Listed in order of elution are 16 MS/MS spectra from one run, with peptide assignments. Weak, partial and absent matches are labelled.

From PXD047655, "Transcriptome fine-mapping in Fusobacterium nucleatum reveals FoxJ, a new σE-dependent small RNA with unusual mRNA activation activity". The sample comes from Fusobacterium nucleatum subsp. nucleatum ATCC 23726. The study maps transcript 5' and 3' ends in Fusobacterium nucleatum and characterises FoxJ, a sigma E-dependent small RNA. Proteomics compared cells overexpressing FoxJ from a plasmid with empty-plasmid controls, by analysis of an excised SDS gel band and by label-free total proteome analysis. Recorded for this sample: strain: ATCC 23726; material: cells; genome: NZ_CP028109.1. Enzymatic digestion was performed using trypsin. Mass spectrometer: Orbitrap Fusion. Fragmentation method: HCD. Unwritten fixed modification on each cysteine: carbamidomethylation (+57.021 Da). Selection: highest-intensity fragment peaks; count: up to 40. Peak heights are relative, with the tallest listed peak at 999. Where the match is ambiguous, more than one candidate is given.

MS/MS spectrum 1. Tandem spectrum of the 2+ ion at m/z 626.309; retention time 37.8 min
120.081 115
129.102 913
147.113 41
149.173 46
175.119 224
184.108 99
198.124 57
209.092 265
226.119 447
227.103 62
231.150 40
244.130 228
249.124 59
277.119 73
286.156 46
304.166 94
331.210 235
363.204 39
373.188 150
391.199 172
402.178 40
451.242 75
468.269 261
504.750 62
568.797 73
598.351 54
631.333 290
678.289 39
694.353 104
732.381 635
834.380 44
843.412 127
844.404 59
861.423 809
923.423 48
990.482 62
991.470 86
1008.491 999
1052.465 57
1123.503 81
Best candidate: DKFETYHGVR
Confidence in the match: firm, 99%
Other contenders: n/a
Fragment ions:
mz,ion
175.12,y1
331.21,y3
468.27,y4
631.33,y5
732.38,y6
861.42,y7
1008.49,y8
504.75,y8++
568.80,y9++
244.13,b2
391.20,b3
451.24,y4-NH3
843.41,y7-H2O
844.40,y7-NH3
990.48,y8-H2O
991.47,y8-NH3
226.12,b2-H2O
227.10,b2-NH3
373.19,b3-H2O
363.20,a3
249.12,internal-FE-CO
277.12,internal-FE
402.18,internal-TYH
120.08,F immonium

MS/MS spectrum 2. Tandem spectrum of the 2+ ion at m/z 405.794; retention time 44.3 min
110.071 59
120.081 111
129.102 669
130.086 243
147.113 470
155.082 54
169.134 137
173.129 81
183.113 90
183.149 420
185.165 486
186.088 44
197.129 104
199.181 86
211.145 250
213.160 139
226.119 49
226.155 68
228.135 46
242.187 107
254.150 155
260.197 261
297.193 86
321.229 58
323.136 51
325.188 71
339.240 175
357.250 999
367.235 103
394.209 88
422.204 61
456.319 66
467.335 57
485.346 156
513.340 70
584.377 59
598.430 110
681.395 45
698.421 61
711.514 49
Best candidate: VLLKPIK
Confidence in the match: firm, 99%
Other contenders: n/a
Fragment ions:
mz,ion
147.11,y1
260.20,y2
357.25,y3
485.35,y4
598.43,y5
711.51,y6
213.16,b2
129.10,y1-H2O
130.09,y1-NH3
242.19,y2-H2O
339.24,y3-H2O
467.34,y4-H2O
185.17,a2
183.15,internal-PI-CO
211.15,internal-PI
226.16,internal-KP
Another precursor seems to contribute: INAGPVIK, charge 2, m/z 406.26; its peaks: b2 228.14, y4 456.32, y5 513.34, y6 584.38, y7 698.42

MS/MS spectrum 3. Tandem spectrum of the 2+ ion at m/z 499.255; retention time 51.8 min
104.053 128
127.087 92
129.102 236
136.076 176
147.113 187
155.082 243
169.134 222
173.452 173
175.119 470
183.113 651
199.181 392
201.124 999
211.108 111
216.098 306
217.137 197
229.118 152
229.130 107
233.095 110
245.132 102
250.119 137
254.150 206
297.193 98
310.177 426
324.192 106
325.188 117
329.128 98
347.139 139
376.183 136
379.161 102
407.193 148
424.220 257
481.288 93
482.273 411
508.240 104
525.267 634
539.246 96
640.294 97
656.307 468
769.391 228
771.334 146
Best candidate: EVLMTNYK
Confidence in the match: good, 95%
Other contenders: n/a
Fragment ions:
mz,ion
147.11,y1
310.18,y2
424.22,y3
525.27,y4
656.31,y5
769.39,y6
229.12,b2
129.10,y1-H2O
407.19,y3-NH3
508.24,y4-NH3
211.11,b2-H2O
324.19,b3-H2O
201.12,a2
216.10,internal-TN
217.14,internal-LM-CO
233.10,internal-MT
245.13,internal-LM
329.13,internal-MTN-H2O
347.14,internal-MTN
379.16,internal-TNY
104.05,M immonium
136.08,Y immonium

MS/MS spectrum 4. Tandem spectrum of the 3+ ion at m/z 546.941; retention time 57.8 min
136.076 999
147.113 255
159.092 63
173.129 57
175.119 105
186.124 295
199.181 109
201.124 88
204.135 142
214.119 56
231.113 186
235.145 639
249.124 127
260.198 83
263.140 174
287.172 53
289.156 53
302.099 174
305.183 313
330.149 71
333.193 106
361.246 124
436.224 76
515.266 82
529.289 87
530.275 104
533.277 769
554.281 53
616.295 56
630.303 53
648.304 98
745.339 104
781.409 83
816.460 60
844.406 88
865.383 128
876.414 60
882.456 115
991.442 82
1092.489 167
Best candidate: VYVGKTDDIDPMTGK
Confidence in the match: firm, 99%
Other contenders: n/a
Fragment ions:
mz,ion
147.11,y1
204.14,y2
305.18,y3
436.22,y4
533.28,y5
648.30,y6
876.41,y8
991.44,y9
1092.49,y10
263.14,b2
186.12,y2-H2O
287.17,y3-H2O
515.27,y5-H2O
235.15,a2
330.15,internal-PMT
136.08,Y immonium

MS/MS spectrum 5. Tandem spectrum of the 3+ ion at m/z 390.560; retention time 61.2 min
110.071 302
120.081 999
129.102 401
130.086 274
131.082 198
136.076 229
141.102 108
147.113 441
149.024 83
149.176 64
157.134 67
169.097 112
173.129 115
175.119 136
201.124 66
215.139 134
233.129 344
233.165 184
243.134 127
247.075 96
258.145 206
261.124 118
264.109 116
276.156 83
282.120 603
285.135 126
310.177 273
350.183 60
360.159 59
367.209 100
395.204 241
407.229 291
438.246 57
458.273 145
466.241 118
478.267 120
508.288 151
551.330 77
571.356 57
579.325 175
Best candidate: SGHILAIAPYK
Confidence in the match: firm, 99%
Other contenders: n/a
Fragment ions:
mz,ion
147.11,y1
310.18,y2
407.23,y3
478.27,y4
282.12,b3
395.20,b4
508.29,b5
579.33,b6
129.10,y1-H2O
130.09,y1-NH3
264.11,b3-H2O
367.21,a4
551.33,a6
141.10,internal-AP-CO
169.10,internal-AP
233.13,internal-PY-CO
261.12,internal-PY
110.07,H immonium
136.08,Y immonium

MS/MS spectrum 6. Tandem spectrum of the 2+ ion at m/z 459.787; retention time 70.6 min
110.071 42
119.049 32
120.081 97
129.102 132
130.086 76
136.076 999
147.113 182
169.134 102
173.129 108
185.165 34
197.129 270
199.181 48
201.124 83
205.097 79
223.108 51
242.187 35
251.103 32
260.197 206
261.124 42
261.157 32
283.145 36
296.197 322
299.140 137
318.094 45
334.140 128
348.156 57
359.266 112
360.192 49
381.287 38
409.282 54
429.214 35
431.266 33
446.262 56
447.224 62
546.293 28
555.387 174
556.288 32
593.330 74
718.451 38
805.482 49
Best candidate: ISYPVVIK
Confidence in the match: good, 95%
Other contenders: n/a
Fragment ions:
mz,ion
147.11,y1
260.20,y2
359.27,y3
555.39,y5
718.45,y6
805.48,y7
201.12,b2
129.10,y1-H2O
130.09,y1-NH3
242.19,y2-H2O
173.13,a2
169.13,internal-PV-CO
197.13,internal-PV
223.11,internal-SY-CO
251.10,internal-SY
261.12,internal-YP
296.20,internal-PVV
348.16,internal-SYP
360.19,internal-YPV
409.28,internal-PVVI
447.22,internal-SYPV
136.08,Y immonium

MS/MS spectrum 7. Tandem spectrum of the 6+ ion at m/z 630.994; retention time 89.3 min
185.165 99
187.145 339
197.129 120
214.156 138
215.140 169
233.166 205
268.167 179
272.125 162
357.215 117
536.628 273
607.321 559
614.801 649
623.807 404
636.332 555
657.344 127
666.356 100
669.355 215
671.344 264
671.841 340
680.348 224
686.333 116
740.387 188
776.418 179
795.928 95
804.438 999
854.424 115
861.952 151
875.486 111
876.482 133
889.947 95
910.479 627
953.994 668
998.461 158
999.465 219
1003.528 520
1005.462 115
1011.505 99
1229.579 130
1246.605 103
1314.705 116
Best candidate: QLGM(+15.99)TRPAFGGNLMATIVSPDHRPQMATVRPGVMK
Confidence in the match: tentative, 60%
Other contenders: something else, tentative, 40%
Fragment ions:
mz,ion
1314.71,y12
804.44,y14++
536.63,y14+++
861.95,y15++
910.48,y16++
607.32,y16+++
953.99,y17++
636.33,y17+++
1003.53,y18++
669.36,y18+++
1246.61,b12
623.81,b12++
680.35,b13++
795.93,y14-NH3++
686.33,b6-NH3
854.42,b8-NH3
1229.58,b12-NH3
614.80,b12-H2O++
671.34,b13-H2O++
671.84,b13-NH3++
214.16,a2
187.15,internal-TI-CO
197.13,internal-TI-H2O
215.14,internal-TI

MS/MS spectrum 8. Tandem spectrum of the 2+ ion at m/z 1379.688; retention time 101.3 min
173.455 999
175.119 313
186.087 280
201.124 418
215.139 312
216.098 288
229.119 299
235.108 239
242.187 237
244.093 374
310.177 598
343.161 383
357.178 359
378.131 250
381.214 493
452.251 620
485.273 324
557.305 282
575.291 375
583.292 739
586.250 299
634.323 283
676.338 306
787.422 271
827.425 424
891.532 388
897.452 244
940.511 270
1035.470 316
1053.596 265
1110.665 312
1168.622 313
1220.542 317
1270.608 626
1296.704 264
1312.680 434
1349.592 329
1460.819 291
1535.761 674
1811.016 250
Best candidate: IKNELNDLIDKDSEAYNTVMAAYK
Confidence in the match: firm, 99%
Other contenders: n/a
Fragment ions:
mz,ion
310.18,y2
381.21,y3
452.25,y4
583.29,y5
897.45,y8
242.19,b2
485.27,b4
827.43,b7
940.51,b8
1053.60,b9
1168.62,b10
343.16,internal-LND
357.18,internal-NEL

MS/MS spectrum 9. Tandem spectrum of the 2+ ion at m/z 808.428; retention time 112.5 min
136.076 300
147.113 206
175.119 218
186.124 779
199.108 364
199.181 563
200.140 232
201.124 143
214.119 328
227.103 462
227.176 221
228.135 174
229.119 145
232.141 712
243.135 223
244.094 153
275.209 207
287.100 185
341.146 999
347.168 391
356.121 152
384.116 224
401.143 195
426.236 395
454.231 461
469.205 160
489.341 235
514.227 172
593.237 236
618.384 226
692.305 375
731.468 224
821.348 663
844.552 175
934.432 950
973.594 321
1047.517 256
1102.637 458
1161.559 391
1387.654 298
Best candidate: DGNNLEELIETLKK
Confidence in the match: firm, 99%
Other contenders: n/a
Fragment ions:
mz,ion
147.11,y1
275.21,y2
489.34,y4
618.38,y5
731.47,y6
844.55,y7
973.59,y8
1102.64,y9
287.10,b3
401.14,b4
514.23,b5
384.12,b4-NH3

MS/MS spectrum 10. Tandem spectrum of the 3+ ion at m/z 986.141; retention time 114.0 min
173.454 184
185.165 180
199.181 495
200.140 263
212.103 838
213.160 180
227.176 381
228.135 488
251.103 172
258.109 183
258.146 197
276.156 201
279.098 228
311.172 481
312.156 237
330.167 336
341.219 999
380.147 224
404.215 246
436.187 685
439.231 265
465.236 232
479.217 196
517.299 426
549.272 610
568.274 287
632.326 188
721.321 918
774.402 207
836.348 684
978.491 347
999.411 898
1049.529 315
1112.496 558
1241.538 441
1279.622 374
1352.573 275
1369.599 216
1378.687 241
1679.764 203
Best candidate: IINISSMYGINAPNVQELYDGDLCEK
Confidence in the match: good, 90%
Other contenders: n/a
Fragment ions:
mz,ion
276.16,y2
436.19,y3
549.27,y4
721.32,y6
836.35,y7
999.41,y8
1112.50,y9
1241.54,y10
1369.60,y11
1679.76,y14
227.18,b2
341.22,b3
258.15,y2-H2O
1352.57,y11-NH3
199.18,a2
200.14,internal-IN-CO
212.10,internal-PN
228.14,internal-IN
251.10,internal-YD-CO
258.11,internal-QE
279.10,internal-YD
311.17,internal-PNV
439.23,internal-PNVQ
568.27,internal-PNVQE

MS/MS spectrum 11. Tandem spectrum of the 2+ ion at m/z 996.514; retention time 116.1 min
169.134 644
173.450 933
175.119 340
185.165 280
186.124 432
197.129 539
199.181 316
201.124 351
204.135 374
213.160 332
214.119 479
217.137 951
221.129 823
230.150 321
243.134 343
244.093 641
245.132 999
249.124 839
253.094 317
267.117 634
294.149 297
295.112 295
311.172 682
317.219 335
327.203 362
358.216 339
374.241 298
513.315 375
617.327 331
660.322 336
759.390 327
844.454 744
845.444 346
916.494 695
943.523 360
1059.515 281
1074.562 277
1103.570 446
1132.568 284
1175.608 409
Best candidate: MLLEYGLIHVVDSDLM(+15.99)K
Confidence in the match: good, 90%
Other contenders: n/a
Fragment ions:
mz,ion
294.15,y2
1059.52,y9
245.13,b2
358.22,b3
230.15,y2-CH4SO
660.32,y6-CH4SO
759.39,y7-CH4SO
217.14,a2

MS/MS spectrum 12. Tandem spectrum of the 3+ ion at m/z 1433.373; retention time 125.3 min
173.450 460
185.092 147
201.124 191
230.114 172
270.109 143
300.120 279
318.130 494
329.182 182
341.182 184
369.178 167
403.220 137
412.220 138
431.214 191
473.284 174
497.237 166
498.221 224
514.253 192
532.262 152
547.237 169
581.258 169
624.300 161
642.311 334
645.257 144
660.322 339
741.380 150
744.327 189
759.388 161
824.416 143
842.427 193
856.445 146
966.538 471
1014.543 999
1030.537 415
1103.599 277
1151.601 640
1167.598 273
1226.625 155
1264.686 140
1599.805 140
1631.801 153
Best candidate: TTDITGAVTLPDGVEMVM(+15.99)PGDNITM(+15.99)TVELIHPIAMEQGLR
Confidence in the match: speculative, 25%
Other contenders: TTDITGAVTLPDGVEM(+15.99)VM(+15.99)PGDNITMTVELIHPIAMEQGLR, speculative, 20%; TTDITGAVTLPDGVEM(+15.99)VMPGDNITM(+15.99)TVELIHPIAMEQGLR, speculative, 10%; something else, tentative, 45%
Fragment ions (top candidate):
mz,ion
473.28,y4
1014.54,y9
1151.60,y10
1264.69,y11
318.13,b3
431.21,b4
532.26,b5
660.32,b7
759.39,b8
185.09,b2-H2O
300.12,b3-H2O
514.25,b5-H2O
642.31,b7-H2O
741.38,b8-H2O
842.43,b9-H2O
1167.60,b12-H2O
403.22,a4
201.12,internal-VT
230.11,internal-TGA
270.11,internal-PDG
329.18,internal-NIT
369.18,internal-PDGV
497.24,internal-PGDNI
498.22,internal-PDGVE

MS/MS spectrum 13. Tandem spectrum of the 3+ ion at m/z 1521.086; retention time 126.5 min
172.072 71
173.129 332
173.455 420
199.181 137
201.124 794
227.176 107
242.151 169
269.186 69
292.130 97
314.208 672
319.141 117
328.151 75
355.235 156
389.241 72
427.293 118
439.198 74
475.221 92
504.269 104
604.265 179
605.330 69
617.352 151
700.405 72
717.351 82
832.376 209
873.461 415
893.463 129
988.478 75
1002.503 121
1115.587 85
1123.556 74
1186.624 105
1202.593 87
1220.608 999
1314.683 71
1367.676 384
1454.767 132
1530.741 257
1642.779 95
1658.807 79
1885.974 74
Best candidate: unidentified

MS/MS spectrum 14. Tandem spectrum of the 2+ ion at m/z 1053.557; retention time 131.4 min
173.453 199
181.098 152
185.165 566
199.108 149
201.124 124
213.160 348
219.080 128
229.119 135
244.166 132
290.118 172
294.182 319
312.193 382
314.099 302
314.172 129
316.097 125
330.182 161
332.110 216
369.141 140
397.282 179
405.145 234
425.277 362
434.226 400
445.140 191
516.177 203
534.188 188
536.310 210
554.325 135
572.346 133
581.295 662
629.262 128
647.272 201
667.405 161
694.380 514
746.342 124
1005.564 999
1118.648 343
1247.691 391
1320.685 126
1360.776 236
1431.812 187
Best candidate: LVEDSMAIELPTIIFSAEK
Confidence in the match: firm, 99%
Other contenders: n/a
Fragment ions:
mz,ion
434.23,y4
581.30,y5
694.38,y6
1005.56,y9
1118.65,y10
1247.69,y11
1360.78,y12
1431.81,y13
213.16,b2
746.34,b7
185.17,a2
181.10,internal-PT-H2O
199.11,internal-PT
201.12,internal-VE-CO
219.08,internal-SM
229.12,internal-VE
290.12,internal-SMA
294.18,internal-LPT-H2O
312.19,internal-LPT
314.10,internal-EDS-H2O
314.17,internal-AIE
332.11,internal-EDS
405.15,internal-DSMA
425.28,internal-LPTI
572.35,internal-PTIIF

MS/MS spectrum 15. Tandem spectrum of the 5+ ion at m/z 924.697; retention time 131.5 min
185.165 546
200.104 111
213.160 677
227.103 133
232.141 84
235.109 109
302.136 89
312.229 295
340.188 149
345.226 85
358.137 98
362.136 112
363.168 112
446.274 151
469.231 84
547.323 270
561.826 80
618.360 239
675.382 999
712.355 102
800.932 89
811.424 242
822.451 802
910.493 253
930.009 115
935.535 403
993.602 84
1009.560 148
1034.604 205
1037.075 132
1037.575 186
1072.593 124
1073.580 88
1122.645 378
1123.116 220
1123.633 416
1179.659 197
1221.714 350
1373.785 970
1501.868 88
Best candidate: none found

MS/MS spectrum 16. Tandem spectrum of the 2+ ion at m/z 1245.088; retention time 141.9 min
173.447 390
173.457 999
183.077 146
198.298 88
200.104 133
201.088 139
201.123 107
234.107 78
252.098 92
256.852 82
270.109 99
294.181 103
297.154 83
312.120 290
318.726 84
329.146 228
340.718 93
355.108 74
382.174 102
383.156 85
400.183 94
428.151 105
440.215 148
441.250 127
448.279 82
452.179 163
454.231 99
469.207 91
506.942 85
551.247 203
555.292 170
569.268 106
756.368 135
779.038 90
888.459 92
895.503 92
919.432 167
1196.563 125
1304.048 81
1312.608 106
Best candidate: QAEASVLFDFADYIYSNNFFK
Confidence in the match: good, 90%
Other contenders: n/a
Fragment ions:
mz,ion
294.18,y2
441.25,y3
555.29,y4
756.37,y6
919.43,y7
200.10,b2
329.15,b3
400.18,b4
183.08,b2-NH3
312.12,b3-NH3
382.17,b4-H2O
383.16,b4-NH3
469.21,b5-H2O
440.22,internal-YIY